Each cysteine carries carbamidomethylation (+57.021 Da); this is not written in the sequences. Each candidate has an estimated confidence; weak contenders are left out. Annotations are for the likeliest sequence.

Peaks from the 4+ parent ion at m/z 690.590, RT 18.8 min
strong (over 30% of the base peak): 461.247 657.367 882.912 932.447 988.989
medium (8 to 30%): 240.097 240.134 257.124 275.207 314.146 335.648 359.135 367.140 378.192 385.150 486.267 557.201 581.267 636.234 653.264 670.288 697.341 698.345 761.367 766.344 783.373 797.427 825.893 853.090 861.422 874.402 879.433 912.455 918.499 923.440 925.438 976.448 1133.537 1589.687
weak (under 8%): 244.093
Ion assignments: 275.207 y2; 918.499 y7; 697.341 y11^2; 761.367 y12^2; 825.893 y13^2; 882.912 y14^2; 932.447 y15^2; 988.989 y16^2; 314.146 b3; 670.288 b6; 783.373 b7; 874.402 y14-17^2; 923.440 y15-18^2; 653.264 b6-17; 766.344 b7-17; 879.433 b8-17; 244.093 NE internal; 257.124 QQ internal
ID: GQQQNNIIVNEQSCLDREQTEKK
Probability correct: 90%
Formula: C111H187N37O43S; Intensity explained: 50%; Backbone bonds with an ion: 10 of 22; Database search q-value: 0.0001; Protein match: Type IV secretion system putative lipoprotein virB7 (VSAL_I1144, B6EJ98); Location: 110-132
Another precursor seems to contribute: ESWDGM(+15.99)PVSAQR [z=2] - 461.247 y4; 657.367 y6; 861.422 y8; 976.448 y9

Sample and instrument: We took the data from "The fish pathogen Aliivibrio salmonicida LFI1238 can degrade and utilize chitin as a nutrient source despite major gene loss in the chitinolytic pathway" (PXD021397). The sample is from Aliivibrio salmonicida LFI1238. Sample details: strain: LFI1238; medium: minimal medium with 1% beta-chitin as sole carbon source; time: mid-exponential phase. Protein digestion was performed with trypsin. Peptides were fragmented with HCD and the spectra were recorded on Q Exactive.